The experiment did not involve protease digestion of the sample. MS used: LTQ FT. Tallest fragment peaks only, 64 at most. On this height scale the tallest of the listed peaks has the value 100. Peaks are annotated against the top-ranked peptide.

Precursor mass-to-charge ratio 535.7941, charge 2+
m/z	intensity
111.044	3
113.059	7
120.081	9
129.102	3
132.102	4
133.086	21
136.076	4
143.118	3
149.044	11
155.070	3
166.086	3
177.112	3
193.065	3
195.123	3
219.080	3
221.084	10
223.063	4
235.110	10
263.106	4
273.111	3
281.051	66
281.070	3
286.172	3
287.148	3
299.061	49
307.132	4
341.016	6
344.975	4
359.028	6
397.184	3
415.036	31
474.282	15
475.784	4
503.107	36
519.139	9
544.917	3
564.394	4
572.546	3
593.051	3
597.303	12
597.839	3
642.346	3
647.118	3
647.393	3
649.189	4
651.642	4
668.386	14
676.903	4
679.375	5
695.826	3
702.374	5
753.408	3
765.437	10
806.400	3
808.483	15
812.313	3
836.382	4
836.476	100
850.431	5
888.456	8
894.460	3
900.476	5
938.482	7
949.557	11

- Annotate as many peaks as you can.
  120.081 (imm F), 143.118 (a2), 235.110 (y2), 286.172 (b5^2+), 474.282 (b4), 597.303 (y6), 668.386 (b6), 753.408 (y7), 765.437 (b7), 808.483 (a8), 836.476 (b8), 900.476 (y8), 949.557 (b9)

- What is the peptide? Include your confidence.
  GLFRPPPALC (confidence 99%)

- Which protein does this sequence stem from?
  ProSAAS (PCSK1N, Q9UHG2), residues 24 to 33.